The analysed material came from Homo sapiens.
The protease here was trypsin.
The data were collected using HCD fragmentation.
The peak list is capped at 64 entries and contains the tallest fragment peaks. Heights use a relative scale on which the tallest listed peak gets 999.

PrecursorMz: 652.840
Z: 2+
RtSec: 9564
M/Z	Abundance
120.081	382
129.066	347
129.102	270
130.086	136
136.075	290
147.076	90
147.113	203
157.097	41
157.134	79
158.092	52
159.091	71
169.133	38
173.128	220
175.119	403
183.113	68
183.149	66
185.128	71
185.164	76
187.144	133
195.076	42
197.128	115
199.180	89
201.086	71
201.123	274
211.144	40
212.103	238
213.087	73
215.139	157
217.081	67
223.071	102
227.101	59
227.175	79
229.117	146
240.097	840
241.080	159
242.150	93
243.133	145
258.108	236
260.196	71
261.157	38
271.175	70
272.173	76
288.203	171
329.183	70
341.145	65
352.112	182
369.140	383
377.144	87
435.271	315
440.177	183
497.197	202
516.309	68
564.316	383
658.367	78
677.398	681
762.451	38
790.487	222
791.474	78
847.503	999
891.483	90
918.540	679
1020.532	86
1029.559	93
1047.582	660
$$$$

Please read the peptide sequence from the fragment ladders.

For precursor m/z 652.840 and charge 2+: neutral mass 1303.665 Da.

Reading from the C-terminal end, the y series starts at water plus a proton (19.018):
y1 175.119: +156.101 = R
y2 288.203: +113.084 = L/I
y3 435.271: +147.068 = F
y4 564.316: +129.045 = tentatively E
y5 677.398: +113.082 = L/I
y6 790.487: +113.089 = L/I
y7 847.503: +57.016 = G
y8 918.540: +71.037 = A
y9 1047.582: +129.042 = E
What remains between the final y ion and the whole peptide (MH+)? 257.09 = a mass that would fit C(+57.02) + P, or E + Q

Sequence with mass gaps: <257.09>EAGLL<129.045>FLR. L = Leu or Ile.

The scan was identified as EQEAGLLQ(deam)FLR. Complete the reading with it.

EQ weighs 257.101, for the gap of 257.09.
Q(deam) weighs 129.043, for the gap of 129.045.
Calculated mass 1303.677 Da; observed 1303.665 Da.

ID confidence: near certain
Annotation: [(175.119, "y1"), (288.203, "y2"), (435.271, "y3"), (564.316, "y4"), (677.398, "y5"), (790.487, "y6"), (847.503, "y7"), (918.540, "y8"), (1047.582, "y9"), (258.108, "b2"), (158.092, "y1-NH3"), (271.175, "y2-NH3"), (240.097, "b2-H2O"), (241.080, "b2-NH3"), (369.140, "b3-H2O"), (440.177, "b4-H2O"), (497.197, "b5-H2O"), (129.066, "int AG"), (199.180, "int LL-CO"), (201.086, "int EA"), (215.139, "int LQ(deam)-CO"), (227.175, "int LL"), (242.150, "int AGL"), (243.133, "int LQ(deam)"), (261.157, "int FL"), (120.081, "imm(F)")]